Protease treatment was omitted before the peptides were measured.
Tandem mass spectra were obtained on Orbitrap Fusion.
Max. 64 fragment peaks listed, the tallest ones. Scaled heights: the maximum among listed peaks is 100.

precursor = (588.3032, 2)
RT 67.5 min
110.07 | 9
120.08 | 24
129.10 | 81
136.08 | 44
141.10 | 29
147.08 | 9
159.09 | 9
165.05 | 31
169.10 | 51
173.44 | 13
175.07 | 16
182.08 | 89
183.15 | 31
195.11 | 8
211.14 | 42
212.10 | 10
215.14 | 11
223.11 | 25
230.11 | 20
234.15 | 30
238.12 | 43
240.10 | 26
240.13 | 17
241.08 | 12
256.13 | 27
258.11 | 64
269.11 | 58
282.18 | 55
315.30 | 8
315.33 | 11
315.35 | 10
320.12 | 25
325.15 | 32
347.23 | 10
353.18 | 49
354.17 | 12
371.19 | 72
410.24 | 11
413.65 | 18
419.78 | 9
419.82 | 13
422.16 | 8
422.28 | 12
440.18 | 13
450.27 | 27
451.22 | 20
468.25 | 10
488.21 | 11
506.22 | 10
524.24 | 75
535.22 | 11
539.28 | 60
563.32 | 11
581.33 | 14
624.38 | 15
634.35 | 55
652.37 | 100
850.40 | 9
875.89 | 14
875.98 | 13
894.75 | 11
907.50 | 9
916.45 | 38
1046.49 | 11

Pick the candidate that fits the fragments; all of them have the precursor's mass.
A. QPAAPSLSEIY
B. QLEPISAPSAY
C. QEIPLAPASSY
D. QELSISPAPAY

C, peptide QEIPLAPASSY.

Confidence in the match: 0.99
Identified fragments: b6 (652.37), y1 (182.08), y5 (524.24), b3 (371.19), b2 (258.11), y2 (269.11), PLA internal (282.18), b6-H2O (634.35), AP internal (169.10), b3-H2O (353.18), imm. Y (136.08), PAS-H2O internal (238.12), IP internal (211.14), IP-CO internal (183.15), AP-CO internal (141.10), PLAPA internal (450.27), PAS internal (256.13), b2-H2O (240.10), b4-NH3 (451.22), a2 (230.11), APA internal (240.13), SS internal (175.07), a6 (624.38), b5 (581.33), b3-NH3 (354.17), b2-NH3 (241.08), b5-H2O (563.32), y5-H2O (506.22), b4 (468.25), b9 (907.50), SS-CO internal (147.08)